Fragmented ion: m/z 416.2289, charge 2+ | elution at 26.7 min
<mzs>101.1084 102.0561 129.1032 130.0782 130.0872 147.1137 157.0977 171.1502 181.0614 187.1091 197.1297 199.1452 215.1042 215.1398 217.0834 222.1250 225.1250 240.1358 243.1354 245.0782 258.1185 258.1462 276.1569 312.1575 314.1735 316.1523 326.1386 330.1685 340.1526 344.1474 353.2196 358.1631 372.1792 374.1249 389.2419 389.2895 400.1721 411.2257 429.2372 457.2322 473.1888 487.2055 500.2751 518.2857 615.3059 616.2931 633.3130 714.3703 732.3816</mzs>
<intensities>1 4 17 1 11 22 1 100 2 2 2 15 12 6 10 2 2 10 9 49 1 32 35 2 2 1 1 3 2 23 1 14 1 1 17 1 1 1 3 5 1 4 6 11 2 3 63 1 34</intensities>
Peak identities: 147.1137: y1, 276.1569: y2, 389.2419: y3, 518.2857: y4, 633.3130: y5, 732.3816: y6, 199.1452: b2, 314.1735: b3, 129.1032: y1-H2O, 130.0872: y1-NH3, 258.1462: y2-H2O, 500.2751: y4-H2O, 615.3059: y5-H2O, 714.3703: y6-H2O, 171.1502: a2, 187.1091: internal-VD-CO, 215.1042: internal-VD, 215.1398: internal-EI-CO, 217.0834: internal-DE-CO, 225.1250: internal-EI-H2O, 243.1354: internal-EI, 245.0782: internal-DE, 326.1386: internal-VDE-H2O, 340.1526: internal-DEI-H2O, 344.1474: internal-VDE, 358.1631: internal-DEI, 372.1792: internal-EIE, 457.2322: internal-VDEI, 487.2055: internal-DEIE, 101.1084: imm(K), 102.0561: imm(E)
Proposed peptides:
- VVDEIEK | 0.99
Elemental formula: C36H62N8O14
Mass error: +5.6 ppm
Source protein: ATP synthase subunit d, mitochondrial (ATP7, Q59PV8)
Species: Candida albicans

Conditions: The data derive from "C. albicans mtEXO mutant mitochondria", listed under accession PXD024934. Sampled organism(s): Candida albicans. Sample conditions: material: isolated mitochondria; extract: FASP trypsin digest. Peptides were produced with trypsin as the protease. Instrument and fragmentation method: LTQ Orbitrap Elite, HCD.